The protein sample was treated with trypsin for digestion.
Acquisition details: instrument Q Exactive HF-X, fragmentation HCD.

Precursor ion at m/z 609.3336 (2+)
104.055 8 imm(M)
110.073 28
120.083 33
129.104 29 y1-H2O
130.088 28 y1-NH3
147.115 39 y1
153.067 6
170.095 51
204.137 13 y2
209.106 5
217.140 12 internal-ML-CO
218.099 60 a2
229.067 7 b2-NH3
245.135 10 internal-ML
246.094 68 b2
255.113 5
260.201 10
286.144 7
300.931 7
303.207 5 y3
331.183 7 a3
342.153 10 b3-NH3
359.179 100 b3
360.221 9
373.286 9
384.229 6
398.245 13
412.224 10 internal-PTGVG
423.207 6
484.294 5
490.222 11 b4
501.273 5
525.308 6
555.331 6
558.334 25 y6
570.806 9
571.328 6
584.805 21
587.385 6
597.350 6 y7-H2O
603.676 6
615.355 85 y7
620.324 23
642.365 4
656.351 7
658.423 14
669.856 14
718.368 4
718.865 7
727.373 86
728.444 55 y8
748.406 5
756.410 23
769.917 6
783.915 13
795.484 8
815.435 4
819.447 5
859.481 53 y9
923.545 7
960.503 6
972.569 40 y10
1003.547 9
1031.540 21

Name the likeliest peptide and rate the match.
NMLMIGPTGVGK (very high, 99%)
Apparently also in the isolation window: DRVLASNFGAHAVDLLK [z=3] - 260.201: y2, 373.286: y3, 484.294: b4, 555.331: b5, 587.385: y5, 642.365: b6, 658.423: y6, 756.410: b7, 795.484: y7, 923.545: y9, 960.503: b9, 1031.540: b10